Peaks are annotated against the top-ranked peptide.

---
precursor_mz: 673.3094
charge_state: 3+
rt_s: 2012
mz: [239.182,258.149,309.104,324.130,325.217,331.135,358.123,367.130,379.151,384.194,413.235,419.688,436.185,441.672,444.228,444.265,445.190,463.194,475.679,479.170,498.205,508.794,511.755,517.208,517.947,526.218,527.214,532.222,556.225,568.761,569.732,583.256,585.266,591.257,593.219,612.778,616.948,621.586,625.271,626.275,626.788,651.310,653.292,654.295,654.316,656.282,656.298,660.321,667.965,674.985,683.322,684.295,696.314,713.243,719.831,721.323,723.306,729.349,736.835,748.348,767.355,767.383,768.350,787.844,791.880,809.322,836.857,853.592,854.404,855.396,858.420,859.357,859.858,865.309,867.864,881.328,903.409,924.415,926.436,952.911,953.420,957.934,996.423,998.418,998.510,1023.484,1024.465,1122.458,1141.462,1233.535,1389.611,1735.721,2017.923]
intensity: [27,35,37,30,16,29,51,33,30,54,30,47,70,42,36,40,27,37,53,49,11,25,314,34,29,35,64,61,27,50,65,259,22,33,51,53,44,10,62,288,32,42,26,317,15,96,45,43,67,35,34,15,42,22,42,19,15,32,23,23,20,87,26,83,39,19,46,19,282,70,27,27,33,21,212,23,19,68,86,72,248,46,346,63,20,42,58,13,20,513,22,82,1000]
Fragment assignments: 436.185 -> y(3) +C(cam)EK, 583.256 -> y(4) +F, 654.295 -> y(5) +A, 767.383 -> y(6) +I, 384.194 -> y(6)^2, 854.404 -> y(7) +S, 511.755 -> y(9)^2 +PA, 787.844 -> y(15)^2, 867.864 -> y(16)^2 +C(cam), 924.415 -> y(17)^2 +I, 952.911 -> y(18)^2 +G, 444.228 -> b(4), 767.355 -> b(7) +GEH, 996.423 -> b(10) +GGD, 626.275 -> b(13)^2 +PAS, 791.880 -> b(16)^2 +IAF, 258.149 -> y(2)-H2O, 859.357 -> y(16)-NH3^2, 1233.535 -> b(13)-H2O, 2017.923 -> prec, 324.130 -> int(GEH), 859.858 -> y(16)-NH3^2 13C
Interpretation: LGIC(cam)GEHGGDPASIAFC(cam)EK
How sure: 99%
Chemical formula: C85H132N24O29S2; Calculated monoisotopic mass: 2016.9033 Da; Mass error: +1.5 ppm; Cleavages seen: 11 of 18; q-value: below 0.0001; Protein's organism: Brucella abortus

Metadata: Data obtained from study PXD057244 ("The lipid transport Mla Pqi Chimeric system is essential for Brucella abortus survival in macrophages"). Species of origin: Brucella abortus. The study characterises Mpc, a lipid transport complex with homology to the Mla and Pqi systems, in Brucella abortus, looking at its roles in envelope stress tolerance, macrophage survival and outer membrane vesicle lipid composition. This proteomics dataset is a Strep-tag pull-down of MpcA from a strain carrying chromosomal MpcA-StrepTag, used to identify its interaction partners. Conditions of this sample: material: cell lysate; extract: Strep-tag affinity pull-down of MpcA (MagStrep XT beads). Protein cleavage by trypsin. Measurements were performed with timsTOF Pro as the instrument.